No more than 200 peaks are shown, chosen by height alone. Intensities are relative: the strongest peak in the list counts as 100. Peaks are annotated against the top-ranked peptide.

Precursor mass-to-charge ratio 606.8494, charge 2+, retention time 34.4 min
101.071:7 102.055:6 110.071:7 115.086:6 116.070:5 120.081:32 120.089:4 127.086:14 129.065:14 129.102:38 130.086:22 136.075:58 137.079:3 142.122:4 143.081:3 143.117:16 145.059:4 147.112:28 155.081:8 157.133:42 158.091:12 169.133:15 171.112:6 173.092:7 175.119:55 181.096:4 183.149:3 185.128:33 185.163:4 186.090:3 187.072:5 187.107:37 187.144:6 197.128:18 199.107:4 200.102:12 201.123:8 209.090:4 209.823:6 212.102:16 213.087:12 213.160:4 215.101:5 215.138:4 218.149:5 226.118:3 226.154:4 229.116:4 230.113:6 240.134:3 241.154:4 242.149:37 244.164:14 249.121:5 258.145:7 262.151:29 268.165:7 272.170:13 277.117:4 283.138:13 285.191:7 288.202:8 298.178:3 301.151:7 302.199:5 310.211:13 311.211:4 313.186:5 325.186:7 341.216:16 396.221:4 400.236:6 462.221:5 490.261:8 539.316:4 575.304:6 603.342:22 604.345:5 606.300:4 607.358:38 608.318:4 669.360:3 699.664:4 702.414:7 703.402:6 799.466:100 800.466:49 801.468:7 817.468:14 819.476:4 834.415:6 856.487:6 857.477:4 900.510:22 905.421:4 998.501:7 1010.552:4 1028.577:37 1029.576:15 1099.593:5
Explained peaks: y1 +R at 175.119 | y2 +S at 262.151 | y4 +VE at 490.261 | y5 +I at 603.342 | y6 +V at 702.414 | y7 +P at 799.466 | y7++ at 400.236 | y8 +T at 900.510 | y10 +GA at 1028.577 | b2 +LA at 185.128 | b3 +G at 242.149 | b4 +A at 313.186 | y1-NH3 at 158.091 | y10-H2O at 1010.552 | b5-H2O at 396.221 | a2 at 157.133 | a4 at 285.191 | int(AGA) at 200.102 | int(GAT-H2O) at 212.102 | int(GAT) at 230.113 | int(TPV) at 298.178 | int(AGAT) at 301.151 | int(PVI) at 310.211 | immonium E at 102.055 | y5 13C at 604.345 | y7 13C at 800.466 | y7 13C2 at 801.468 | y10 13C at 1029.576
Candidate: LAGATPVIVESR
Match probability: 99%
Modifications: none
Chemical formula: C53H93N15O17
Error: -2.6 ppm
Matched intensity: 46%
Source protein: Aminotransferase class I/classII large domain-containing protein (PTTT1_LOCUS17543, A0A8J9X1L4)
Residues: 198-209
Taxon: Phaeodactylum tricornutum

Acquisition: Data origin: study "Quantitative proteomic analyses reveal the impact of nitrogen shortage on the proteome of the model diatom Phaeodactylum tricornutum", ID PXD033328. The sample was obtained from Phaeodactylum tricornutum. Sample conditions: strain: Pt1 CCMP2561; material: cells; time: 7 days. Peptides were produced with trypsin as the protease. The instrument was Q Exactive HF, and the fragmentation method was HCD.